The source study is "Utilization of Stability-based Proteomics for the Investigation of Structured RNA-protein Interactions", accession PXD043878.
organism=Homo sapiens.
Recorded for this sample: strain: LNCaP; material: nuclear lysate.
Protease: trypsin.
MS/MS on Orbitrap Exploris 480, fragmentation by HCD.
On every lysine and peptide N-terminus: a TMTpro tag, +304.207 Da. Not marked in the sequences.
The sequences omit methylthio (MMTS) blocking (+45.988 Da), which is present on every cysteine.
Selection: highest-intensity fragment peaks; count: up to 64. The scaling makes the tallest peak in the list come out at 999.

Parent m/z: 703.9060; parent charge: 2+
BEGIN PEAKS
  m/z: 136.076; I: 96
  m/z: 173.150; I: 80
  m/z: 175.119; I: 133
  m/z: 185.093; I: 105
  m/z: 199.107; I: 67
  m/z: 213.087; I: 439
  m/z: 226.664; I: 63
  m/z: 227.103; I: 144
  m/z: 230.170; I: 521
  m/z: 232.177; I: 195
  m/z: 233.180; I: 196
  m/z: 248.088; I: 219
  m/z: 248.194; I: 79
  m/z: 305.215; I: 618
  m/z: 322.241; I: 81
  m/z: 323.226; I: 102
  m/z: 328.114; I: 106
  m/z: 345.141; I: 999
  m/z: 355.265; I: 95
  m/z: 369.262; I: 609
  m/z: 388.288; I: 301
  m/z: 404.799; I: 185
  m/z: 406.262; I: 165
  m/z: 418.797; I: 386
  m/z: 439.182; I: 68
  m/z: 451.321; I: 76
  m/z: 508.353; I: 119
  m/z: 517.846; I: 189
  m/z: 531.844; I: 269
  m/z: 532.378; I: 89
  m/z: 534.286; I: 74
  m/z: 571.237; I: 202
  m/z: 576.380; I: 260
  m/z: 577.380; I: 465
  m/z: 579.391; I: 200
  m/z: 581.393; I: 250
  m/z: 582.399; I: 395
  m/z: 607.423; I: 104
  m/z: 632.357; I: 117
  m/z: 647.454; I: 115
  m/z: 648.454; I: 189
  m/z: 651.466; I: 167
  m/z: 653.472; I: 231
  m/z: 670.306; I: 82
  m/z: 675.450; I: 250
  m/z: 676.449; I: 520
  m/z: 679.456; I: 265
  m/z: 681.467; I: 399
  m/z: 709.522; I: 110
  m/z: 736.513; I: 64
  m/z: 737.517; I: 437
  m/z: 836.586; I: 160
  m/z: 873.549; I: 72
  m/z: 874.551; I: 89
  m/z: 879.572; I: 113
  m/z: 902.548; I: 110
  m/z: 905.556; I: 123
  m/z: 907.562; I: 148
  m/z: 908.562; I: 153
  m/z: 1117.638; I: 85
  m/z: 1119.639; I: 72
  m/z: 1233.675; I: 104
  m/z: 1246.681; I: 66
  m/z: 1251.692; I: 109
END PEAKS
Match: KVPEPDN, 80%
Precursor neutral mass: 1405.797 Da
Identified fragments: 248.088 is y2+ +DN | 345.141 is y3+ +P | 571.237 is y5+ +PE | 670.306 is y6+ +V | 737.517 is b1+ +K | 836.586 is b2+ +V | 531.844 is b4++ +PE | 328.114 is y3-NH3+ | 709.522 is a1+ | 305.215 is cleaved tag